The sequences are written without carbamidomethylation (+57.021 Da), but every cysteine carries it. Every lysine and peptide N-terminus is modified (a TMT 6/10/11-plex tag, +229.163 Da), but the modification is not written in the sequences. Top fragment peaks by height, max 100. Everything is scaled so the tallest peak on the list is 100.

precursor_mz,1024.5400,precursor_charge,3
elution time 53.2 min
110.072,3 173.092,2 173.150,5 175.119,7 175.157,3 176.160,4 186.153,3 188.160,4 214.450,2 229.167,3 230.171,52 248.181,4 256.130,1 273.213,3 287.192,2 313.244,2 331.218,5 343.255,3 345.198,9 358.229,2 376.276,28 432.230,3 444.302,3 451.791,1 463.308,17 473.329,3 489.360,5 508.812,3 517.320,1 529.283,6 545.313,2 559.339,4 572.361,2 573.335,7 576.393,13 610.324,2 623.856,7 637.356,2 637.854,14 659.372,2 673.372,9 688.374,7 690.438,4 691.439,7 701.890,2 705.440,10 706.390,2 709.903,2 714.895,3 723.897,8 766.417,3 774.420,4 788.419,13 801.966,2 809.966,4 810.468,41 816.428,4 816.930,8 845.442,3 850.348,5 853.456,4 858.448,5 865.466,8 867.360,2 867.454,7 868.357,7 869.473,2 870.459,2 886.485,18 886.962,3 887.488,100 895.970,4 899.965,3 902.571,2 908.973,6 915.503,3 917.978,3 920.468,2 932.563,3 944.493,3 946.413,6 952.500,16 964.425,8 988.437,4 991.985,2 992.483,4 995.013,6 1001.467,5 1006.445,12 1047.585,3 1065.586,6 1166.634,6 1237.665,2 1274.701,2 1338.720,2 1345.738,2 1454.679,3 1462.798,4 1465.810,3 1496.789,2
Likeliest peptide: DSLKNEEATEGTTATLSCELSK (high, 99%)
Modified residues: only the fixed ones
Chemical formula: C120[13C]12H222N29[15N]3O48S
Precursor mass error: +1.1 ppm
Share of listed intensity explained: 42%
From protein: Obscurin (Obscn, A2AAJ9)
Residues: 3886-3907
Protein's organism: Mus musculus
Observed mass: 3070.598 Da
Stretches of unproven order: none
Fragment matches:
whole tag 230.171
b1 345.198
y1 376.276
b2 432.230
b4²⁺ 451.791
y2 463.308
b5²⁺ 508.812
a3 517.320
b3 545.313
b6²⁺ 573.335
y3 576.393
b7²⁺ 637.854
b8²⁺ 673.372
y4 705.440
b9-H2O²⁺ 714.895
b9²⁺ 723.897
b10²⁺ 788.419
b11²⁺ 816.930
b12-H2O²⁺ 858.448
y5 865.466
b12²⁺ 867.454
b4 902.571
b13-H2O²⁺ 908.973
b13²⁺ 917.978
b14-H2O²⁺ 944.493
y6 952.500
b15-H2O²⁺ 995.013
y7 1065.586
y8 1166.634
y9 1237.665
b7 1274.701
y10 1338.720
b8 1345.738
y12 1496.789

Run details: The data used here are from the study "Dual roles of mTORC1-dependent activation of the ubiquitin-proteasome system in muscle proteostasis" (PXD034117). The sample is from Mus musculus. Experimental condition: material: skeletal muscle. Peptides were generated by digestion with trypsin. Which instrument? Q Exactive HF.